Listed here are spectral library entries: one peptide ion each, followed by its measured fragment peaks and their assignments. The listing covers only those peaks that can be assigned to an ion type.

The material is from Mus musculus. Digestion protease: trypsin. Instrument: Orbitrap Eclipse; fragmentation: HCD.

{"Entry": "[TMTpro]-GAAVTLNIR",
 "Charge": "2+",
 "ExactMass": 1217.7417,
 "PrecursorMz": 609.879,
 "mz": [175.119,305.214,385.219,504.310,603.378,686.415,704.426,817.510,931.552],
 "intensity": [100,46,28,50,64,27,63,21,29],
 "ann": ["y1","cleaved tag","y3-NH3","b3","b4","b5-H2O","b5","b6","b7"]}
Probability: 99%

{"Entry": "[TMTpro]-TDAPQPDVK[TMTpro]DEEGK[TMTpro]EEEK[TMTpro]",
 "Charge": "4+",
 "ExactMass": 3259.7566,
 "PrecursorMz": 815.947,
 "mz": [213.087,226.118,305.214,406.262,451.320,521.289,564.331,580.362,592.326,647.406,664.388,689.378,709.405,838.451,850.947,1029.517,1222.667,1327.767],
 "intensity": [6,18,26,10,20,100,9,13,63,4,5,6,7,12,5,11,6,4],
 "ann": ["internal-PD","internal-PQ","cleaved tag","b1","y1","b2","a3","y2","b3","internal-DVK[TMTpro]","y6(2+)","b4","y3","y4","y9(2+)","b7","y13(2+)","y6"]}
Probability: 99%